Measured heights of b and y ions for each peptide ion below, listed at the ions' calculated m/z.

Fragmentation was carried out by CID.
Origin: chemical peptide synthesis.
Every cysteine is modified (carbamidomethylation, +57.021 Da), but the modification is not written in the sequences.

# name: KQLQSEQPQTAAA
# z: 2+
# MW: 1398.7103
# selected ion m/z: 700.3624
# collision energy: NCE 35
#mass | rel_int | label
333.177 | 2 | y4
370.245 | 4 | b3
470.248 | 2 | b8++
498.303 | 15 | b4
558.288 | 43 | y6
585.336 | 11 | b5
620.320 | 47 | b11++
655.839 | 100 | b12++
686.347 | 6 | y7
714.378 | 16 | b6
815.389 | 2 | y8
842.437 | 52 | b7
902.421 | 9 | y9
939.489 | 2 | b8
1030.480 | 3 | y10
1067.548 | 8 | b9
1143.564 | 2 | y11
1168.596 | 5 | b10
//

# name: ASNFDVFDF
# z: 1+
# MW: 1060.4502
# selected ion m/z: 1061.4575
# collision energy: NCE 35
#mass | rel_int | label
420.188 | 3 | b4
527.250 | 5 | y4
535.215 | 16 | b5
634.283 | 79 | b6
642.277 | 6 | y5
781.352 | 72 | b7
789.345 | 7 | y6
896.378 | 100 | b8
903.388 | 11 | y7
990.420 | 8 | y8
//

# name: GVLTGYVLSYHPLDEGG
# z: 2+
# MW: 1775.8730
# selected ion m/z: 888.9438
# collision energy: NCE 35
#mass | rel_int | label
371.229 | 3 | b4
377.130 | 2 | y4
444.198 | 1 | y8++
487.714 | 3 | y9++
490.214 | 1 | y5
544.256 | 2 | y10++
587.267 | 29 | y6
591.314 | 5 | b6
593.791 | 3 | y11++
644.340 | 11 | b12++
675.322 | 5 | y12++
690.382 | 16 | b7
700.882 | 18 | b13++
703.833 | 6 | y13++
724.326 | 27 | y7
754.357 | 10 | y14++
758.396 | 16 | b14++
803.466 | 51 | b8
810.899 | 40 | y15++
822.917 | 23 | b15++
851.428 | 54 | b16++
860.433 | 29 | y16++
974.421 | 100 | y9
1053.562 | 10 | b10
1087.505 | 53 | y10
1186.574 | 30 | y11
1190.620 | 21 | b11
1287.673 | 2 | b12
1349.637 | 6 | y12
1400.757 | 2 | b13
1406.659 | 11 | y13
1507.706 | 9 | y14
1515.784 | 7 | b14
//

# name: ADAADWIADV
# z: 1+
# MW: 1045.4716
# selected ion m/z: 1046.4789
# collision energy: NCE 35
#mass | rel_int | label
444.173 | 5 | b5
603.314 | 5 | y5
630.252 | 30 | b6
718.341 | 1 | y6
743.336 | 100 | b7
789.378 | 4 | y7
814.373 | 54 | b8
860.415 | 4 | y8
929.400 | 65 | b9
//

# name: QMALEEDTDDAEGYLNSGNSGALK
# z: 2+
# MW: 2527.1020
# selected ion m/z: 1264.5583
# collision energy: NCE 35
#mass | rel_int | label
388.255 | 4 | y4
444.228 | 3 | b4
475.287 | 6 | y5
573.270 | 6 | b5
589.330 | 8 | y6
590.801 | 2 | y12++
646.352 | 21 | y7
655.323 | 2 | y13++
690.841 | 3 | y14++
702.313 | 5 | b6
733.384 | 39 | y8
748.355 | 1 | y15++
817.340 | 7 | b7
847.427 | 79 | y9
856.392 | 4 | y17++
913.906 | 2 | y18++
918.387 | 4 | b8
960.511 | 100 | y10
978.427 | 5 | y19++
1033.414 | 11 | b9
1042.948 | 11 | y20++
1123.574 | 23 | y11
1148.441 | 25 | b10
1180.596 | 96 | y12
1200.529 | 10 | y23++
1219.478 | 15 | b11
1309.638 | 45 | y13
1348.521 | 18 | b12
1380.675 | 38 | y14
1405.542 | 6 | b13
1495.702 | 25 | y15
1568.606 | 13 | b14
1610.729 | 15 | y16
1681.690 | 11 | b15
1711.777 | 15 | y17
1795.733 | 6 | b16
1826.804 | 16 | y18
1882.765 | 3 | b17
1939.786 | 6 | b18
1955.846 | 6 | y19
//

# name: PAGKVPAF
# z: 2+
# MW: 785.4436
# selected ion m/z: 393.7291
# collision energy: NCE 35
#mass | rel_int | label
166.086 | 35 | y1
169.097 | 38 | b2
226.119 | 8 | b3
227.145 | 1 | b5++
237.123 | 7 | y2
275.671 | 6 | b6++
311.190 | 91 | b7++
334.176 | 54 | y3
345.203 | 9 | y7++
354.214 | 14 | b4
433.245 | 7 | y4
453.282 | 27 | b5
550.335 | 6 | b6
561.340 | 2 | y5
618.361 | 100 | y6
621.372 | 37 | b7
689.398 | 60 | y7
//

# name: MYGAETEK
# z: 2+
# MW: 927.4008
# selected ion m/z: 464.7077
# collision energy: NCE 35
#mass | rel_int | label
295.111 | 30 | b2
352.133 | 2 | b3
377.203 | 2 | y3
399.187 | 2 | y7++
423.170 | 1 | b4
506.246 | 3 | y4
552.212 | 1 | b5
577.283 | 3 | y5
634.304 | 100 | y6
797.368 | 28 | y7
//

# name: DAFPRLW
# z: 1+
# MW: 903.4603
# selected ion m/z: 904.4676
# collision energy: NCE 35
#mass | rel_int | label
571.335 | 7 | y4
587.294 | 8 | b5
700.378 | 5 | b6
718.404 | 9 | y5
789.441 | 100 | y6
//

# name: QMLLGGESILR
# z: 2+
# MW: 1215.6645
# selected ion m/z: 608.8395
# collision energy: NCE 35
#mass | rel_int | label
260.106 | 3 | b2
288.203 | 3 | y2
373.190 | 5 | b3
401.287 | 1 | y3
422.748 | 2 | y8++
479.290 | 2 | y9++
486.274 | 3 | b4
488.319 | 5 | y4
543.296 | 1 | b5
600.317 | 100 | b6
617.362 | 2 | y5
674.383 | 8 | y6
731.405 | 37 | y7
844.489 | 12 | y8
957.573 | 7 | y9
//

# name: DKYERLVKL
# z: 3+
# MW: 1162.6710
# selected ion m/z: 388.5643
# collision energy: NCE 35
#mass | rel_int | label
132.102 | 8 | y1
244.129 | 6 | b2
260.197 | 6 | y2
314.729 | 10 | y5++
346.672 | 4 | b5++
359.265 | 3 | y3
379.250 | 15 | y6++
407.193 | 3 | b3
452.748 | 15 | b7++
460.782 | 100 | y7++
472.349 | 1 | y4
516.795 | 32 | b8++
524.829 | 6 | y8++
536.235 | 1 | b4
628.450 | 1 | y5
904.489 | 7 | b7
//

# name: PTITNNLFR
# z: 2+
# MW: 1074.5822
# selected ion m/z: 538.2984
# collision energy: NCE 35
#mass | rel_int | label
175.119 | 5 | y1
199.108 | 19 | b2
312.192 | 6 | b3
322.187 | 20 | y2
382.706 | 1 | y6++
413.239 | 8 | b4
435.271 | 8 | y3
439.248 | 6 | y7++
489.772 | 2 | y8++
527.282 | 3 | b5
549.314 | 13 | y4
641.325 | 2 | b6
663.357 | 32 | y5
754.409 | 4 | b7
764.405 | 100 | y6
877.489 | 94 | y7
901.478 | 2 | b8
978.537 | 24 | y8
//

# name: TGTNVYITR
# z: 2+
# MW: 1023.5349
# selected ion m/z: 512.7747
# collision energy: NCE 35
#mass | rel_int | label
159.076 | 2 | b2
175.119 | 3 | y1
260.124 | 4 | b3
276.167 | 17 | y2
374.167 | 4 | b4
389.251 | 19 | y3
433.740 | 14 | y7++
473.235 | 33 | b5
552.314 | 100 | y4
636.299 | 5 | b6
651.382 | 16 | y5
749.383 | 6 | b7
765.425 | 19 | y6
850.430 | 2 | b8
866.473 | 8 | y7
923.495 | 2 | y8
//

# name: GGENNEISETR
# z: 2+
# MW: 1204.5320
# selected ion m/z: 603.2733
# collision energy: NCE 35
#mass | rel_int | label
175.119 | 2 | y1
244.093 | 4 | b3
276.167 | 19 | y2
358.136 | 5 | b4
405.209 | 15 | y3
472.179 | 6 | b5
481.731 | 3 | y8++
492.241 | 100 | y4
546.252 | 13 | y9++
574.763 | 2 | y10++
714.305 | 19 | b7
734.368 | 20 | y6
801.337 | 4 | b8
848.411 | 14 | y7
930.380 | 7 | b9
962.454 | 11 | y8
1031.428 | 3 | b10
//